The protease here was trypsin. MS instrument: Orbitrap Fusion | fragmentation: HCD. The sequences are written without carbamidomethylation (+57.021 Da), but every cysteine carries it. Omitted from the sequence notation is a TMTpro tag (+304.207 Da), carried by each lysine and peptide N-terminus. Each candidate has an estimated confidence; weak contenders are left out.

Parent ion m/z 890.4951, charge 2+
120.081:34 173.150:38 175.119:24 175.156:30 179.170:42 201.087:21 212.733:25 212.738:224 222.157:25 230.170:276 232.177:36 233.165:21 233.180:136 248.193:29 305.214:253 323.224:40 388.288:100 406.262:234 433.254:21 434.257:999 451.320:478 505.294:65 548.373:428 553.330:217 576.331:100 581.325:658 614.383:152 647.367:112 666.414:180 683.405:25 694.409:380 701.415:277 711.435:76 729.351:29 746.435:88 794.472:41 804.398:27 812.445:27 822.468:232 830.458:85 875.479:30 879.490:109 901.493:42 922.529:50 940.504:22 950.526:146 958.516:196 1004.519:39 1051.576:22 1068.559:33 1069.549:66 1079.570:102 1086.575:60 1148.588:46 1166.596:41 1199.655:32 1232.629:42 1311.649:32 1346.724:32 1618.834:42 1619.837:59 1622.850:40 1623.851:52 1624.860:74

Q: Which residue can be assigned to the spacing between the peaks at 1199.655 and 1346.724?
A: The step is 147.069; phenylalanine (F) has residue mass 147.068 and matches it.

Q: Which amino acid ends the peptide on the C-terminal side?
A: It is lysine (K).

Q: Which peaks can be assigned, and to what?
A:
451.32 → y1 +K
614.38 → y2 +Y
701.42 → y3 +S
830.46 → y4 +E
901.49 → y5 +A
958.52 → y6 +G
1086.58 → y7 +Q
1199.66 → y8 +I
1346.72 → y9 +F
434.26 → b1 +E
581.33 → b2 +F
694.41 → b3 +I
822.47 → b4 +Q
879.49 → b5 +G
950.53 → b6 +A
1079.57 → b7 +E
1166.60 → b8 +S
683.41 → y3-H2O
812.45 → y4-H2O
940.50 → y6-H2O
1068.56 → y7-H2O
1069.55 → y7-NH3
1148.59 → b8-H2O
1311.65 → b9-H2O
406.26 → a1
553.33 → a2
666.41 → a3
794.47 → a4
922.53 → a6
1051.58 → a7
201.09 → internal-AE
120.08 → immonium F
305.21 → cleaved tag

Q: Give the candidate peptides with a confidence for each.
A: EFIQGAESYK
Confidence: 0.99